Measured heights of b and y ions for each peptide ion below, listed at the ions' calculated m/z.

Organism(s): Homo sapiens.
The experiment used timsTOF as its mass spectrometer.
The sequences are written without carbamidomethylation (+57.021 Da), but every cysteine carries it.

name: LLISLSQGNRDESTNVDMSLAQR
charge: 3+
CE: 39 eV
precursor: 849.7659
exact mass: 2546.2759
# Peak m/z,Int. [%],ion
227.175,32,b2
340.259,26,b3
374.215,28,y3
427.292,23,b4
460.237,15,y8^2+
487.299,13,y4
540.376,21,b5
574.331,24,y5
599.333,11,b11^2+
611.298,37,y11^2+
627.408,18,b6
663.854,13,b12^2+
705.371,27,y6
707.370,9,b13^2+
733.333,10,y13^2+
755.466,12,b7
757.894,42,b14^2+
811.384,15,y14^2+
812.488,37,b8
820.398,35,y7
864.450,30,b16^2+
868.405,22,y15^2+
896.916,32,y16^2+
919.467,45,y8
921.963,15,b17^2+
926.531,17,b9
960.945,22,y17^2+
987.483,20,b18^2+
1004.461,50,y18^2+
1033.510,9,y9
1061.003,28,y19^2+
1082.632,13,b10
1104.519,100,y20^2+
1134.557,11,y10
1161.061,26,y21^2+
1217.603,31,y22^2+
1221.589,22,y11
1326.701,11,b12
1628.824,17,b15
//

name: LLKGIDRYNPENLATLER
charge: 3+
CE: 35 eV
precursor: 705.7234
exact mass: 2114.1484
# Peak m/z,Int. [%],ion
227.175,58,b2
417.246,88,y3
518.293,43,y4
585.835,58,b10^2+
589.330,25,y5
702.414,100,y6
816.457,70,y7
880.950,70,y15^2+
944.997,52,y16^2+
945.500,39,y8
1001.539,19,y17^2+
1042.553,40,y9
//

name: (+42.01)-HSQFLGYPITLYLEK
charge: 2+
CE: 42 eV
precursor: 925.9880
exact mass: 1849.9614
# Peak m/z,Int. [%],ion
267.109,96,b2
389.239,40,y3
395.167,30,b3
542.236,26,b4
552.303,48,y4
655.320,82,b5
665.387,15,y5
712.341,13,b6
766.435,24,y6
875.405,100,b7
879.519,18,y7
976.571,26,y8
1085.542,12,b9
1139.635,12,y9
1186.589,29,b10
1196.656,49,y10
1299.673,18,b11
1309.740,14,y11
1456.809,16,y12
1462.737,24,b12
1575.821,23,b13
1584.867,13,y13
1671.899,20,y14
//

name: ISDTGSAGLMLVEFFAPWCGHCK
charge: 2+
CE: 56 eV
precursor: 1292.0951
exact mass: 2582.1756
# Peak m/z,Int. [%],ion
316.150,30,b3
474.219,45,b5
501.224,67,y4
561.251,100,b6
632.289,46,b7
661.254,40,y5
689.310,52,b8
802.394,73,b9
847.334,29,y6
933.435,67,b10
944.387,23,y7
1015.424,71,y8
1046.519,30,b11
1145.587,50,b12
1162.492,67,y9
1274.630,38,b13
1421.698,41,b14
1438.603,70,y11
1537.672,42,y12
//

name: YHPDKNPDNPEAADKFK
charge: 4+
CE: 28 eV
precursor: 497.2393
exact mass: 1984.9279
# Peak m/z,Int. [%],ion
301.130,55,b2
304.674,74,y5^2+
340.192,48,y6^2+
422.276,48,y3
453.240,63,y8^2+
484.217,38,b8^2+
510.261,38,y9^2+
537.303,67,y4
541.239,58,b9^2+
589.765,77,b10^2+
608.340,100,y5
616.301,65,y11^2+
641.304,44,b5
679.377,52,y6
755.347,31,b6
782.837,59,b14^2+
808.420,30,y7
905.473,32,y8
967.427,15,b8
1019.516,19,y9
1134.543,25,y10
//